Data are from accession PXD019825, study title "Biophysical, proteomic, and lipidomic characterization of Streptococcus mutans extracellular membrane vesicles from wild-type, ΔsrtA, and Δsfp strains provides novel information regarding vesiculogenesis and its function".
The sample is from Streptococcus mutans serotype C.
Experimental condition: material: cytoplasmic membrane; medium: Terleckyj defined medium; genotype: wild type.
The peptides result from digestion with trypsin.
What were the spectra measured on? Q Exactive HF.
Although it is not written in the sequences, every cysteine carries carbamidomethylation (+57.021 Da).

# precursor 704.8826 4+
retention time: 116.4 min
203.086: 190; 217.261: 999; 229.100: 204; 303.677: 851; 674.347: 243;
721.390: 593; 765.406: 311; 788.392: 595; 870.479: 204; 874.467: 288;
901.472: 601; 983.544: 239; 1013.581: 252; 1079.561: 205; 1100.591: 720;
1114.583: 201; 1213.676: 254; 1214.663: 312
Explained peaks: 1013.581 -> y8, 1100.591 -> y9 +S, 1213.676 -> y10 +I, 721.390 -> y12(2+) +PM, 874.467 -> b7, 1079.561 -> b19-NH3(2+)
Top candidate: VKEFLQEIVAMSPMISLEEKELPR
Match confidence: about even, 60%
Other contenders: other (about even, 40%)
Neutral mass: 2815.501 Da